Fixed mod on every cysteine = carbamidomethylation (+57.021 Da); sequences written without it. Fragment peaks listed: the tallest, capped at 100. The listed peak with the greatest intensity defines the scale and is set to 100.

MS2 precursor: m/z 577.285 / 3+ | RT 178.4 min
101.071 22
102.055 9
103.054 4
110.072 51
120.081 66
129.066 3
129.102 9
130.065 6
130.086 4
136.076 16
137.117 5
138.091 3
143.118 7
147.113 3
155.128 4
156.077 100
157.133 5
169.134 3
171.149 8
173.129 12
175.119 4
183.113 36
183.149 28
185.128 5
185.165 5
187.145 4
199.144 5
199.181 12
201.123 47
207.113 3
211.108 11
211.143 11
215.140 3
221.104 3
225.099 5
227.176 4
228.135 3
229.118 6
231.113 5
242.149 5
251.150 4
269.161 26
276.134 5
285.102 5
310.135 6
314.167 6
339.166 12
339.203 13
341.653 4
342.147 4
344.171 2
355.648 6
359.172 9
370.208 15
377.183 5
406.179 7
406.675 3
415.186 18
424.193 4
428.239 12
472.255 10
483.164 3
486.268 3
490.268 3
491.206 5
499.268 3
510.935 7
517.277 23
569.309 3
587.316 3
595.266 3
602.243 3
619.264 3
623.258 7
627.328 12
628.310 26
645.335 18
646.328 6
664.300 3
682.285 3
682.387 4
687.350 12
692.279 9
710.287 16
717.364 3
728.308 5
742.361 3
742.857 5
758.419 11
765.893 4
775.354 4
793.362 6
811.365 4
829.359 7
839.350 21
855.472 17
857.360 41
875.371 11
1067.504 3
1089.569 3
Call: EVQM[+15.9949]HSFPLQFTLH (confident)
Mods: oxidation on M4
Chemical formula: C79H116N20O22S
Share of listed intensity explained: 68%
Cleavages seen: 10 of 13
From protein: Leucine-rich PPR motif-containing protein, mitochondrial (LRPPRC, P42704)
Species: Homo sapiens
Peak annotations: 101.071 Q immonium | 102.055 a1 | 110.072 H immonium | 120.081 F immonium | 156.077 y1 | 183.149 int. PL-CO | 187.145 int. TL-CO | 201.123 a2 | 211.108 b2-H2O | 211.143 int. PL | 215.140 int. TL | 225.099 int. HS | 228.135 int. VQ | 229.118 b2 | 242.149 int. LQ | 251.150 y2-H2O | 269.161 y2 | 276.134 int. QF | 285.102 int. M[+15.9949]H | 314.167 y5-H2O++ | 339.166 b3-H2O | 339.203 int. PLQ | 355.648 b6-H2O++ | 359.172 int. QFT-H2O | 370.208 y3 | 377.183 int. QFT | 428.239 y7++ | 486.268 int. FPLQ | 490.268 int. LQFT | 499.268 y4-H2O | 517.277 y4 | 587.316 int. PLQFT | 623.258 b5-H2O | 627.328 y5-H2O | 628.310 y5-NH3 | 645.335 y5 | 664.300 b6-CH4SO | 710.287 b6-H2O | 728.308 b6 | 742.361 y12-H2O++ | 742.857 y12-NH3++ | 758.419 y6 | 855.472 y7 | 857.360 b7-H2O | 875.371 b7 | 1067.504 b9-H2O | 1089.569 y9

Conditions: The specimen is from Homo sapiens. Sample conditions: material: formalin-fixed paraffin-embedded tumor tissue; clinical group: diffuse large B-cell lymphoma; mixed: patient tumor and super-SILAC cell line standard; extract: tryptic peptides, strong anion exchange fractionation. Fragmentation used: HCD.